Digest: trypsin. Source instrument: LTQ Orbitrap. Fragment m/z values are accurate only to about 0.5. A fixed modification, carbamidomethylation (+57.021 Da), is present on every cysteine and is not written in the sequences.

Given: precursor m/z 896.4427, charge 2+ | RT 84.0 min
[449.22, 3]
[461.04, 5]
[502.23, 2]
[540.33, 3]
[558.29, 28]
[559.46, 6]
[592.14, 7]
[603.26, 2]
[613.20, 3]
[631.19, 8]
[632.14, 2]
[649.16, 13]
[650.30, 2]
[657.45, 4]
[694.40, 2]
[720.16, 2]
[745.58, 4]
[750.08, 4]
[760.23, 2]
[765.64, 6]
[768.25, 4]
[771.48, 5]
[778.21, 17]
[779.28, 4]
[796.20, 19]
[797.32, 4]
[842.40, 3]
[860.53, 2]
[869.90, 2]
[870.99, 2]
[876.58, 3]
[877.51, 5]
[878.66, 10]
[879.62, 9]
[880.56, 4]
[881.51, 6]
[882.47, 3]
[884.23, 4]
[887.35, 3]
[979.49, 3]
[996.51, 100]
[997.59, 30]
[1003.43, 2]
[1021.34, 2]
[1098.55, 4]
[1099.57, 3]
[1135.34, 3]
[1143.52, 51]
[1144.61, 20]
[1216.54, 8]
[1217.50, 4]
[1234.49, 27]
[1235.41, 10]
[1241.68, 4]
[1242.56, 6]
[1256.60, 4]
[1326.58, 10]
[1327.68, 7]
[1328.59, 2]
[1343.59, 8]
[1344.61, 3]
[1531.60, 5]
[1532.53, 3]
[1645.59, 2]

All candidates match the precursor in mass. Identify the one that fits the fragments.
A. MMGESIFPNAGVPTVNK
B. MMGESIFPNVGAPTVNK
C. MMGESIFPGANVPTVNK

Answer: C
Compare the matched b and y ions: 15 for A, 13 for B and 18 for C.

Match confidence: 0.99
Annotation: 461.04 is y4 | 558.29 is y5 | 559.46 is y5 isotope | 631.19 is b6-18 | 649.16 is b6 | 650.30 is b6 isotope | 657.45 is y6 | 768.25 is a7 | 771.48 is y7 | 778.21 is b7-18 | 779.28 is b7-18 isotope | 796.20 is b7 | 797.32 is b7 isotope | 842.40 is y8 | 887.35 is p-18^2 | 979.49 is y10-17 | 996.51 is y10 | 997.59 is y10 isotope | 1003.43 is b10-18 | 1021.34 is b10 | 1135.34 is b11 | 1143.52 is y11 | 1144.61 is y11 isotope | 1216.54 is b12-18 | 1234.49 is b12 | 1235.41 is b12 isotope | 1256.60 is y12 | 1326.58 is y13-17 | 1327.68 is y13-17 isotope | 1343.59 is y13 | 1344.61 is y13 isotope | 1531.60 is b15 | 1532.53 is b15 isotope | 1645.59 is b16